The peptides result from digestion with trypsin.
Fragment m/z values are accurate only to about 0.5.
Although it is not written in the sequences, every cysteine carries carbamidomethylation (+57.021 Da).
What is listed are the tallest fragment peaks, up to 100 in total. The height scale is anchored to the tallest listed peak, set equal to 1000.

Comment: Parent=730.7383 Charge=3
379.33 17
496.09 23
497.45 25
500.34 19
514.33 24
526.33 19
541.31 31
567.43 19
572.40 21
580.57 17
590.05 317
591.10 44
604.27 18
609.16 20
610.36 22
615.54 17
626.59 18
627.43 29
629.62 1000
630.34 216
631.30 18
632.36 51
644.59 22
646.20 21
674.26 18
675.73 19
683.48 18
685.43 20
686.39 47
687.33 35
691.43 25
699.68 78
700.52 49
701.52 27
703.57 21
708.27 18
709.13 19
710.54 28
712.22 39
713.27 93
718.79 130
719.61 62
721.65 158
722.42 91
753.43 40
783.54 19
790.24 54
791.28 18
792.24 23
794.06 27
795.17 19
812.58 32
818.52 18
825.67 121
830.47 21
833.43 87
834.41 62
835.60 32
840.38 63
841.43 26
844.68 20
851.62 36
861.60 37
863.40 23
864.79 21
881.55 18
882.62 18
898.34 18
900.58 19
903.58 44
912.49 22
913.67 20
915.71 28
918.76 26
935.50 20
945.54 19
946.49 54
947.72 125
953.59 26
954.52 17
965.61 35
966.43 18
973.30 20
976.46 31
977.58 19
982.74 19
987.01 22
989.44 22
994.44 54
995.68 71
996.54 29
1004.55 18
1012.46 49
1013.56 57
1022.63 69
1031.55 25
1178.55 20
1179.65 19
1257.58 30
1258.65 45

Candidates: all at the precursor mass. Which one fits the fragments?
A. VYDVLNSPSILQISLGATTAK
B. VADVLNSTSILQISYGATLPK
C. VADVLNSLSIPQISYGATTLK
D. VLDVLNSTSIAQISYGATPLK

Chosen: C (VADVLNSLSIPQISYGATTLK). The number of matched b and y ions is 5 for A, 3 for B, 12 for C and 4 for D.

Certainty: 0.99
Interpreted peaks: y7+ = 753.43; y8+ = 840.38; y10++ = 541.31; y11+ = 1178.55; y17++ = 903.58; b10+ = 1012.46; y11++ or y6+ = 590.05; y8+ iso1 = 841.43; y11+ iso1 = 1179.65